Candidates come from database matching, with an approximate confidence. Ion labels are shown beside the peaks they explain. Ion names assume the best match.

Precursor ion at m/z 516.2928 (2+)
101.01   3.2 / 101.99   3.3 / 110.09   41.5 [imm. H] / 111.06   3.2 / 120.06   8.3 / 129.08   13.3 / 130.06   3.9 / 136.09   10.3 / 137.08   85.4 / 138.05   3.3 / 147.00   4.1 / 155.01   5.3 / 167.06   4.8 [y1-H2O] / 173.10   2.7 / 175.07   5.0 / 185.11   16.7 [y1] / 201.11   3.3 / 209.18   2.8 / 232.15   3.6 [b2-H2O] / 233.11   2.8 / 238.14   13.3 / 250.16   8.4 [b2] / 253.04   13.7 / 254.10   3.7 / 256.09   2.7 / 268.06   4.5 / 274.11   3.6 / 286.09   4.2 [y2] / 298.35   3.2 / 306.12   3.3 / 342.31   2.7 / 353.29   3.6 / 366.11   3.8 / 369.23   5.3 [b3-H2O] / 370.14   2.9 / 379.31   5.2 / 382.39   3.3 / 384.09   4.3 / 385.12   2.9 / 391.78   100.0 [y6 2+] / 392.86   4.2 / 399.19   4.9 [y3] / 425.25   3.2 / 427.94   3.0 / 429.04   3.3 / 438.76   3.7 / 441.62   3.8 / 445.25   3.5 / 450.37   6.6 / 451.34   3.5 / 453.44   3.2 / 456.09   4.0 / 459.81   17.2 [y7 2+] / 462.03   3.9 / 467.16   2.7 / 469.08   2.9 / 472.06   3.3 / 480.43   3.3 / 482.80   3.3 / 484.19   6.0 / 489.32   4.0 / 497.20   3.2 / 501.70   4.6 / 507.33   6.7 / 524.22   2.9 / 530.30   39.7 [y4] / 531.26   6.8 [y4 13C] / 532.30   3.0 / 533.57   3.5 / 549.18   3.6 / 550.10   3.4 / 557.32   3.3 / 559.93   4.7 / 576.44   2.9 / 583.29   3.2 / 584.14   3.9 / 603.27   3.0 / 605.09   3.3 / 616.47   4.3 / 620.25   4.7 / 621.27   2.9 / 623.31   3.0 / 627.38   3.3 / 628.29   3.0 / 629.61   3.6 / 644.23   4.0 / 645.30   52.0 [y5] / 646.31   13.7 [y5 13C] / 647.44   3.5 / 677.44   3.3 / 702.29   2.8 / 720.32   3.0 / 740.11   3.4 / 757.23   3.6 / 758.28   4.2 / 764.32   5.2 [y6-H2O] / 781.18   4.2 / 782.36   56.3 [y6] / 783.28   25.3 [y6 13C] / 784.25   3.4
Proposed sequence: LK[Label:13C(6)15N(2)]HDMLTR[Label:13C(6)15N(4)]
Assignment confidence: 99%
Mods: a heavy SILAC label on K2 and a heavy SILAC label on R8; Chemical formula: C31[13C]12H76N8[15N]6O12S; Monoisotopic mass: 1030.5713 Da; Share of listed intensity explained: 49%; Taxon: Homo sapiens; Measured neutral mass: 1030.571 Da; Residues the ladder does not order: none

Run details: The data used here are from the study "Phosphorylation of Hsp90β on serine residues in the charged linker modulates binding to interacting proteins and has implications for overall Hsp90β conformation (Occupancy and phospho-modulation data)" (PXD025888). Origin (species): Homo sapiens. For these measurements the instrument was Orbitrap Fusion. Fragment m/z values are accurate only to about 0.5.